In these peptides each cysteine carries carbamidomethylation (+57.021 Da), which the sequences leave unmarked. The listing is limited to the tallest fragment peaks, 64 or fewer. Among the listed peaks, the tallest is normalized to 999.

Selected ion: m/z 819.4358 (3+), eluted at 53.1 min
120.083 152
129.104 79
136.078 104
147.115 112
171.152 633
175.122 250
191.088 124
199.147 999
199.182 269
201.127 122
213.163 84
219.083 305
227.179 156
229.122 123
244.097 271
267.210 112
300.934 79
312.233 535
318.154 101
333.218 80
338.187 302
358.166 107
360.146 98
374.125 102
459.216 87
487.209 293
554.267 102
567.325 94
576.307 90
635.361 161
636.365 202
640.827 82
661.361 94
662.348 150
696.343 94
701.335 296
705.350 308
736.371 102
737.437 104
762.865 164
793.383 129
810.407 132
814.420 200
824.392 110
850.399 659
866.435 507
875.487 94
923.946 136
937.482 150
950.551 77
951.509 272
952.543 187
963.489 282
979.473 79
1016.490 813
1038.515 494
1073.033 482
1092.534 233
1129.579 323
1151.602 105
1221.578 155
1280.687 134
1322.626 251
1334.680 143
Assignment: VVILGQDPYHGPDQAEGLSFSVK
Match confidence: confident
Lower-ranked matches: none close
PTMs: none
Formula: C111H170N28O35
Theoretical neutral mass: 2455.2383 Da
Bonds covered: 11 of 22
Protein: Uracil-DNA glycosylase (ung, A0A1D2LID3)
Protein's organism: Brochothrix thermosphacta
Neutral mass: 2455.286 Da
Stretches of unproven order: G5-Q6, P8-Y9, G11-E16, G17-L18, S19-F20, S21-V22
Matched peaks: b2 199.147; y19++ 1016.490; a2 171.152; b3 312.233; y16++ 866.435; y20++ 1073.033; y21++ 1129.579; F immonium 120.083; y13 1334.680; y17++ 923.946; y1 147.115; Y immonium 136.078; y7 737.437; y14++ 736.371; y5 567.325; y3 333.218; y18-NH3++ 979.473; y1-H2O 129.104
Likely co-fragmented peptide: IDEEISHIFSEYR, charge 2, m/z 819.41; its peaks: y1 175.122; b2 229.122; y2 338.187; b3 358.166; b4 487.209; y4 554.267; y5 701.335; y6 814.420; b7 824.392; b8 937.482; y8 1038.515; y9 1151.602

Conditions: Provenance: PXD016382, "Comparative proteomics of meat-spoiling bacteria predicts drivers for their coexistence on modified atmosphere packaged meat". Recorded for this sample: material: bacterial cells; medium: meat simulation medium; time: exponential growth phase. Proteolytic enzyme: trypsin. The instrument was Q Exactive HF-X, and the fragmentation method was HCD.